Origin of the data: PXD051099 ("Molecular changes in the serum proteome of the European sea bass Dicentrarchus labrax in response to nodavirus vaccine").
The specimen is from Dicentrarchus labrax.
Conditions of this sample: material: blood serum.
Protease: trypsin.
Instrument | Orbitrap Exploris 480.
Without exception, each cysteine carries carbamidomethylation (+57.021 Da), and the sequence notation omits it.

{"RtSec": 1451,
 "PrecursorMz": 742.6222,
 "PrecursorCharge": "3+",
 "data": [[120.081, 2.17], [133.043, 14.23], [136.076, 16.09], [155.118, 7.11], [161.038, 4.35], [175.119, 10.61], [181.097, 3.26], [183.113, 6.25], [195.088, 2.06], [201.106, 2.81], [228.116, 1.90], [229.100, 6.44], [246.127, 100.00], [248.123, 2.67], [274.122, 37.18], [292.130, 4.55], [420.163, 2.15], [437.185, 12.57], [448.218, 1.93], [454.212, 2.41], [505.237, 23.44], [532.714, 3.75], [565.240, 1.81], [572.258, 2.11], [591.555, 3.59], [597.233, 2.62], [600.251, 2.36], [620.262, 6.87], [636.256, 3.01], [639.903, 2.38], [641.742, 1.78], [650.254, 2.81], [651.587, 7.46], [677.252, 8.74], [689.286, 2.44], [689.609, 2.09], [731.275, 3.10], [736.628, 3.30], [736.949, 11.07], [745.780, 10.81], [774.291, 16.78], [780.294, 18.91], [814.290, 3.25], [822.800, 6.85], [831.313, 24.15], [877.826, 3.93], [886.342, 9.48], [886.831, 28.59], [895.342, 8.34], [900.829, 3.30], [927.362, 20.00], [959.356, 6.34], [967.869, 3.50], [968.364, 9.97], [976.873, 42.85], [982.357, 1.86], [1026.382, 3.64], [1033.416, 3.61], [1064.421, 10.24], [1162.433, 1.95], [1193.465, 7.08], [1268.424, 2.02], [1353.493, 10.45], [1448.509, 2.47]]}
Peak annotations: 120.081 -> F immonium | 133.043 -> a1 | 136.076 -> Y immonium | 175.119 -> y1 | 181.097 -> y3++ | 195.088 -> int. GH | 246.127 -> a2 | 274.122 -> b2 | 292.130 -> int. YQ | 437.185 -> b3 | 448.218 -> y4 | 505.237 -> y5 | 532.714 -> y9++ | 565.240 -> b4 | 597.233 -> y10++ | 620.262 -> y6 | 641.742 -> b10-NH3++ | 650.254 -> b10++ | 651.587 -> y16+++ | 677.252 -> y11++ | 736.949 -> prec-NH3+++ | 745.780 -> y12++ | 774.291 -> y13++ | 780.294 -> y7 | 822.800 -> y14-NH3++ | 831.313 -> y14++ | 886.342 -> y15-H2O++ | 886.831 -> y15-NH3++ | 895.342 -> y15++ | 927.362 -> y8 | 967.869 -> y16-H2O++ | 968.364 -> y16-NH3++ | 976.873 -> y16++ | 1026.382 -> b17++ | 1064.421 -> y9 | 1162.433 -> b9 | 1193.465 -> y10 | 1353.493 -> y11
Assignment: CLYQNGHCEHFCDGSGER
Est. probability: 0.99
Molecular formula: C89H128N30O32S3; Precursor error: -1.1 ppm; Bond coverage: 15 of 17